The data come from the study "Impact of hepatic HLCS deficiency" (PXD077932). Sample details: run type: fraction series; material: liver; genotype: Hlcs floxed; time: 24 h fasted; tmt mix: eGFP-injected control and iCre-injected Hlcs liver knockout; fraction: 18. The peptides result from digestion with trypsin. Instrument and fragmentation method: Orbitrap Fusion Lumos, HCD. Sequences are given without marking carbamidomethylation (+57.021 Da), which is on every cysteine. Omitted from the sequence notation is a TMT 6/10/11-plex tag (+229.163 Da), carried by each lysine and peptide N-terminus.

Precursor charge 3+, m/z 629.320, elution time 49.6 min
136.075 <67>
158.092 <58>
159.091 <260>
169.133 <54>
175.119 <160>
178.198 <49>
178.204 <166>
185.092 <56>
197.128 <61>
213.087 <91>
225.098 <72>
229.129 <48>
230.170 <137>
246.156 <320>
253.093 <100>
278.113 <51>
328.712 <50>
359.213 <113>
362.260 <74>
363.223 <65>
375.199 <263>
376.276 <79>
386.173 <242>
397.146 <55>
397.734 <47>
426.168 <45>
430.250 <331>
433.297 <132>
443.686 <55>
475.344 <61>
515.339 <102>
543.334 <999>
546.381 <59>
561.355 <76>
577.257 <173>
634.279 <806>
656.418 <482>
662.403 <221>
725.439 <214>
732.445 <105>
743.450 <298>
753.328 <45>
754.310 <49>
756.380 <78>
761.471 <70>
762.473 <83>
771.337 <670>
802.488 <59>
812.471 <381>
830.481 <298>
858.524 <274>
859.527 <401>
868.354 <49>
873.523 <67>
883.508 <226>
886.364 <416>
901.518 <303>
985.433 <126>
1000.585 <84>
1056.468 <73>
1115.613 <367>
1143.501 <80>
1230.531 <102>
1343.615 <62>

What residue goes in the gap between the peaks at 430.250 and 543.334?
The peaks are 113.084 apart, matching leucine or isoleucine (L/I) with residue mass 113.084.

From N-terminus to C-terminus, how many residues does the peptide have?
Its length is 16 residues.

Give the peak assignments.
m/z 543.33: b(3)
m/z 634.28: y(6)
m/z 771.34: y(7)
m/z 656.42: b(4)
m/z 886.36: y(8)
m/z 812.47: b(6)-H2O
m/z 1115.61: b(9)
m/z 430.25: b(2)
m/z 246.16: y(2)
m/z 901.52: b(7)
m/z 743.45: b(5)
m/z 830.48: b(6)
m/z 375.20: y(3)
m/z 386.17: y(7)^2
m/z 883.51: b(7)-H2O
m/z 725.44: b(5)-H2O
m/z 577.26: y(5)
m/z 175.12: y(1)
m/z 230.17: whole tag
m/z 985.43: y(9)
m/z 359.21: b(1)
m/z 1230.53: y(12)
m/z 515.34: a(3)
m/z 253.09: int DH
m/z 1000.59: b(8)
m/z 1143.50: y(11)
m/z 756.38: b(13)^2
m/z 1056.47: y(10)
m/z 225.10: int DH-CO
m/z 873.52: a(7)
m/z 1343.62: y(13)
m/z 802.49: a(6)
m/z 158.09: y(1)-NH3
m/z 397.15: int DHGS
m/z 443.69: y(8)^2
m/z 754.31: y(7)-NH3
m/z 868.35: y(8)-H2O
m/z 229.13: y(2)-NH3
m/z 753.33: y(7)-H2O

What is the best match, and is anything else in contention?
EALLSSAVDHGSDEAR 0.99

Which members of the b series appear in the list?
b1, b2, b3, b4, b5, b6, b7, b8, b9 and b13.